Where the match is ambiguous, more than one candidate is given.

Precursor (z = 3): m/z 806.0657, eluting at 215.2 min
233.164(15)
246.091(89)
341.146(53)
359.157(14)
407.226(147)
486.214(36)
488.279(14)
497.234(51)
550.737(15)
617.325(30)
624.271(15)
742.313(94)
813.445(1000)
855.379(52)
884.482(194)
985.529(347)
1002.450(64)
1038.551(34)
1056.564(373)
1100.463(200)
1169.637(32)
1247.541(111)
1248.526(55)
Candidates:
  MNPDQGVSAAEFIATAPVEEIAR: very likely
PTMs: none
Precursor error: +0.5 ppm
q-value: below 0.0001
Residues the ladder does not order: M1-N2, P3-V7, S8-E11, P17-V18, E20-R23
Fragment matches: 813.445 -> y7; 1056.564 -> y10; 985.529 -> y9; 1100.463 -> b11; 884.482 -> y8; 407.226 -> y7 2+; 1247.541 -> b12; 742.313 -> b7; 246.091 -> b2; 341.146 -> PDQ internal; 497.234 -> PDQGV internal; 1038.551 -> y10-H2O; 1169.637 -> y11; 617.325 -> y5; 359.157 -> SAAE internal; 488.279 -> y4

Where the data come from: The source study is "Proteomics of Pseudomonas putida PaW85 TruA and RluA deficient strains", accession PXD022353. Sample species: Pseudomonas putida KT2440. Recorded for this sample: strain: PaW85 (KT2440 isogenic); material: whole cells; genotype: truA deletion; medium: M9 glucose + casamino acids; time: mid-log phase. enzyme=trypsin. Source instrument: LTQ Orbitrap XL.